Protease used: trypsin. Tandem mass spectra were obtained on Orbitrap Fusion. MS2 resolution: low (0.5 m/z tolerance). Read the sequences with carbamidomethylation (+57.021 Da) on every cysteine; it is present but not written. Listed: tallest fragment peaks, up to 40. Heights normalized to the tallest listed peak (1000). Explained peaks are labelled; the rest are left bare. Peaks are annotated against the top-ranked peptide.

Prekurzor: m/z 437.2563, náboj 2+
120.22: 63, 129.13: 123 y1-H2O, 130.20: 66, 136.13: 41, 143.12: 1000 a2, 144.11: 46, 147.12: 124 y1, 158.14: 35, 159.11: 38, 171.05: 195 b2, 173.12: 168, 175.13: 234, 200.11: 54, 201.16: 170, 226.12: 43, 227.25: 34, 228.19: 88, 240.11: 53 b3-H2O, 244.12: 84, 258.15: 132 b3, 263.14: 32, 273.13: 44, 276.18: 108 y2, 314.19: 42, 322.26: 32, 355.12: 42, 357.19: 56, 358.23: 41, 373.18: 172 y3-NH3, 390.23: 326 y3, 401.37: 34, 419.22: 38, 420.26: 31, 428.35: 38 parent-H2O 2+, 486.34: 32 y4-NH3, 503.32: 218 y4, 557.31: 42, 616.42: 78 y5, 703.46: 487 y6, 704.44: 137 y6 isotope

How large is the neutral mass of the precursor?
A neutral mass of 872.498 Da follows from (m/z − 1.00728) × 2.

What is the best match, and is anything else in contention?
AVSLINEK - 99%

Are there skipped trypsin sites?
No.

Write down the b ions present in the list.
b2 and b3.

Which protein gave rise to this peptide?
Enolase (eno, P57492), residues 67 to 74.